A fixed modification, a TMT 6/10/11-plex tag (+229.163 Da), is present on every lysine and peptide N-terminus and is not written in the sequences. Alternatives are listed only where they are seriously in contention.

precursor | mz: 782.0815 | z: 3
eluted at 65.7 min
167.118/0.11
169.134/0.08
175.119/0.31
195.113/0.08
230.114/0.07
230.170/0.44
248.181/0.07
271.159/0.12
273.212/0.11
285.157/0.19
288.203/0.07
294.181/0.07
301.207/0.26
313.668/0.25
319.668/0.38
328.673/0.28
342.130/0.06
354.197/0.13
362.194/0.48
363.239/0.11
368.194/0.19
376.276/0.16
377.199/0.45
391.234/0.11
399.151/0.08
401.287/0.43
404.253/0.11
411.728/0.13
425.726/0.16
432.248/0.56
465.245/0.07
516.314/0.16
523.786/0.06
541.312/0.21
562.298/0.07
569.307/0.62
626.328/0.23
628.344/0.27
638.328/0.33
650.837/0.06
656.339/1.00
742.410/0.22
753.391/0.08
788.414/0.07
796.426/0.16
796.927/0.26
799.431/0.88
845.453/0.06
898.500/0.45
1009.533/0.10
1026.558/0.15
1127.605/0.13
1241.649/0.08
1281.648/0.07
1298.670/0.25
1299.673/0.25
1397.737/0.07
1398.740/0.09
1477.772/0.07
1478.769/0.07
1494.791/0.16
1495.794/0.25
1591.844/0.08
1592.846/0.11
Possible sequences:
* AMHSPPPVGNTQVGPEDLIR, confident, 99%
Formula: C99[13C]4H167N28[15N]O31S
Mass error: +0.8 ppm
Intensity explained: 86%
Bond coverage: 18 of 19
Precursor neutral mass: 2343.223 Da
Annotated peaks:
ion	m/z
int PP-CO	167.118
y1+	175.119
int PP	195.113
int TQ	230.114
whole tag	230.170
a1+	273.212
b3++	285.157
y2+	288.203
int PPV	294.181
b1+	301.207
b4-H2O++	319.668
b4++	328.673
int PED	342.130
b5-H2O++	368.194
b5++	377.199
int PPPV	391.234
int GPED	399.151
y3+	401.287
a2+	404.253
b6++	425.726
b2+	432.248
b7-H2O++	465.245
y4+	516.314
b8++	523.786
a3+	541.312
int PPPVGN	562.298
b3+	569.307
a4+	628.344
b4-H2O+	638.328
b11-H2O++	650.837
b4+	656.339
y6+	742.410
b5+	753.391
y15++	796.426
y15++ iso1	796.927
y7+	799.431
y8+	898.500
y9-NH3+	1009.533
y9+	1026.558
y10+	1127.605
y11+	1241.649
y12-NH3+	1281.648
y12+	1298.670
y12+ iso1	1299.673
y13+	1397.737
y13+ iso1	1398.740
y14-NH3+	1477.772
y14-NH3+ iso1	1478.769
y14+	1494.791
y14+ iso1	1495.794
y15+	1591.844
y15+ iso1	1592.846

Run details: The analysed material came from Drosophila melanogaster. Conditions of this sample: run type: fraction series; strain: w1118; material: thorax (skeletal muscle), male; mixed conditions: age 1 week and 8 weeks; fraction: 14. Digest: trypsin. Spectra from Orbitrap Fusion, fragmentation method HCD.